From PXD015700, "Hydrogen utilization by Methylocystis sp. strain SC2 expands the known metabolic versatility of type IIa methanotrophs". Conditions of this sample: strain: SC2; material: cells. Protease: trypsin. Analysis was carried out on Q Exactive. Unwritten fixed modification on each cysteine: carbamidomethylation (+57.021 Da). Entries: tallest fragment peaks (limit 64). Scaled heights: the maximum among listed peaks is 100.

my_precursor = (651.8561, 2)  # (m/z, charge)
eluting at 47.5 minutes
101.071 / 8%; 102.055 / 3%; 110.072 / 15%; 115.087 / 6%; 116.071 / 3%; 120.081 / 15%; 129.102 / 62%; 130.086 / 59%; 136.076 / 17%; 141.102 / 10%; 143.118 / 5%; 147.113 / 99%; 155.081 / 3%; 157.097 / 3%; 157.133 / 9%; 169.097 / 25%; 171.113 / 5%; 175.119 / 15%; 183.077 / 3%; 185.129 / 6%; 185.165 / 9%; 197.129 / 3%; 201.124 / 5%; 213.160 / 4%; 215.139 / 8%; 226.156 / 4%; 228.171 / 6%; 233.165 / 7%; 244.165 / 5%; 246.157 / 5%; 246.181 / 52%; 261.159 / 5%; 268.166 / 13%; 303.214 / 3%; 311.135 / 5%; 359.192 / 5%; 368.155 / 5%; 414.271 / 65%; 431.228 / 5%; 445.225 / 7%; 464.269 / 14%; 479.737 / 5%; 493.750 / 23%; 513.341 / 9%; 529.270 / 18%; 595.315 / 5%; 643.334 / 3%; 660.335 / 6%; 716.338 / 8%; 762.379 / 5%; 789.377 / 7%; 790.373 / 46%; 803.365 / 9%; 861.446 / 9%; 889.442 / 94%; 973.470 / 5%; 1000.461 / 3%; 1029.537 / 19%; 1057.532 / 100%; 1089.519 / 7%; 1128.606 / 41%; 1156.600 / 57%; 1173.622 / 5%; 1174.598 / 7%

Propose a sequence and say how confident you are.
LFDREEVPAVK (99%)

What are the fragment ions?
{"1057.532": "b9", "147.113": "y1", "889.442": "b7", "414.271": "y4", "129.102": "y1-H2O", "130.086": "y1-NH3", "1156.600": "b10", "246.181": "y2", "790.373": "b6", "1128.606": "a10", "169.097": "internal PA", "493.750": "b8++", "1029.537": "a9", "529.270": "b9++", "120.081": "imm(F)", "464.269": "y8++", "268.166": "internal VPA", "141.102": "internal PA-CO", "861.446": "a7", "513.341": "y5", "233.165": "a2", "445.225": "b7++", "228.171": "y2-H2O", "762.379": "a6", "261.159": "b2", "595.315": "y10++", "171.113": "internal AV", "143.118": "internal AV-CO", "102.055": "imm(E)", "197.129": "internal VP"}